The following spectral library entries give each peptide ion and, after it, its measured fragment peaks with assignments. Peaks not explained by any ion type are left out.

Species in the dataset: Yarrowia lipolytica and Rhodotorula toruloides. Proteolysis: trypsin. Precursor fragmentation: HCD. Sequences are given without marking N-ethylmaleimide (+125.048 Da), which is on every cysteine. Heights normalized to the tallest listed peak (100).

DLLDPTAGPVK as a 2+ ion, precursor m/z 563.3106
* <129.1019, 3> y1-18
* <130.0861, 2> y1-17
* <147.1125, 5> y1
* <169.1333, 5> int PV-28
* <197.1277, 2> int PV
* <199.1085, 2> int PT
* <201.1234, 100> a2
* <229.1184, 65> b2
* <270.1451, 7> int PTA
* <324.1953, 2> b3-18
* <335.2008, 19> y7(2+)
* <342.2029, 7> b3
* <343.2349, 5> y3
* <392.7166, 2> y8(2+)
* <400.2563, 9> y4
* <449.2532, 1> y9(2+)
* <457.2292, 6> b4
* <471.2941, 6> y5
* <523.2858, 3> int PTAGPV
* <572.3414, 5> y6
* <651.3816, 4> y7-18
* <669.3946, 97> y7
* <766.4067, 2> y8-18
* <784.4208, 64> y8
* <897.5050, 51> y9
Confidence in the match: secure, 99%

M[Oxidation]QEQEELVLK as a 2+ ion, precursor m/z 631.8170
* <129.1018, 51> y1-18
* <130.0857, 45> y1-17
* <147.1124, 83> y1
* <212.1030, 83> b2-64
* <259.0746, 17> b2-17
* <260.1967, 50> y2
* <276.1012, 54> b2
* <405.1458, 22> b3
* <472.3496, 14> y4
* <500.2348, 17> int QEEL
* <599.8232, 43> p-64(2+)
* <601.3928, 17> y5
* <622.8102, 29> p-18(2+)
* <623.3062, 46> p-17(2+)
* <730.4370, 34> y6
* <841.4661, 22> y7-17
* <858.4955, 35> y7
* <904.3790, 11> b7
* <987.5421, 100> y8
* <1098.5735, 26> y9-17
* <1116.5187, 27> b9
Confidence in the match: secure, 99%

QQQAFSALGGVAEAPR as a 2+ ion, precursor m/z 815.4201
* <175.1179, 5> y1
* <200.1017, 4> int QA
* <239.1122, 19> b2-18
* <240.0969, 19> b2-17
* <255.1426, 3> y2-17
* <257.1234, 17> b2
* <272.1700, 12> y2
* <343.2076, 19> y3
* <347.1717, 4> int QAF
* <367.1712, 12> b3-18
* <368.1553, 52> b3-17
* <385.1818, 8> b3
* <438.2061, 11> b4-18
* <439.1931, 43> b4-17
* <456.2168, 3> b4
* <472.2486, 6> y4
* <543.2883, 15> y5
* <585.2788, 3> b5-18
* <586.2625, 10> b5-17
* <642.3560, 3> y6
* <673.2893, 5> b6-17
* <699.3804, 15> y7
* <756.3985, 69> y8
* <806.4151, 100> p-18(2+)
* <856.4349, 4> b8-18
* <869.4830, 42> y9
* <940.5190, 42> y10
* <1027.5527, 86> y11
* <1156.6050, 4> y12-18
* <1174.6208, 65> y12
* <1245.6572, 45> y13
* <1356.6851, 9> y14-17
* <1373.7161, 46> y14
Confidence in the match: secure, 99%